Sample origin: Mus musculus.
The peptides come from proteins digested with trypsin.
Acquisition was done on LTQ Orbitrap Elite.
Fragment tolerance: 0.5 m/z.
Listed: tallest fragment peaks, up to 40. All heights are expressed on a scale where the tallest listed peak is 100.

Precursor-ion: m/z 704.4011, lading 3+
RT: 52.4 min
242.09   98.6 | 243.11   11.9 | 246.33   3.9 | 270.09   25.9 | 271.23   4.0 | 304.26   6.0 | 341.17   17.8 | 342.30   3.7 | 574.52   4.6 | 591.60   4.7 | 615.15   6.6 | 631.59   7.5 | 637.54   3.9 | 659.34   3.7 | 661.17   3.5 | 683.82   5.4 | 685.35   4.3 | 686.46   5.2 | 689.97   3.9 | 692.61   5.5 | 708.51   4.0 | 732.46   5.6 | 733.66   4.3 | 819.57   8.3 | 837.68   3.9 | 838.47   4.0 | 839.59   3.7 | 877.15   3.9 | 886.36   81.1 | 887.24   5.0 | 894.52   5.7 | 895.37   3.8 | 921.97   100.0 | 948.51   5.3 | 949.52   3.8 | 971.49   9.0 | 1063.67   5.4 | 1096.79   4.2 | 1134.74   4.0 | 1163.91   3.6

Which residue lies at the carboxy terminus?
R, that is, arginine.

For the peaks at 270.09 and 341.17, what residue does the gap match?
A difference of 71.08 is observed; it matches alanine (A), residue mass 71.04.

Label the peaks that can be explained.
{"574.52": "y5", "631.59": "y6 +G", "732.46": "y7 +T", "819.57": "y8 +S", "948.51": "y9 +E", "1063.67": "y10 +D", "1134.74": "y11 +A", "837.68": "y17 2+", "886.36": "y18 2+ +P", "921.97": "y19 2+ +A", "971.49": "y20 2+ +V", "270.09": "b2 +[Carbamidomethyl]-IV", "341.17": "b3 +A", "1163.91": "b12", "242.09": "a2", "949.52": "y9 M+1"}

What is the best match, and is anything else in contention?
1. [Carbamidomethyl]-IVAPGKGILAADESTGSIAKR - probable, 85%

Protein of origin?
Fructose-bisphosphate aldolase A (Aldoa, P05064), residues 23 to 43; number of other genes with the same peptide: 1.

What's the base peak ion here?
m/z: 921.97 | Ion: y19 2+ | Description: the last 19 residues (APGKGILAADESTGSIAKR), charge 2+

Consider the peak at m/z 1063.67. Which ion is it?
The signal at m/z 1063.67 corresponds to y10, namely the last 10 residues (DESTGSIAKR), charge 1+.

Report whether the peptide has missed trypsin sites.
The chain stayed uncut after K6 and K20, which makes 2.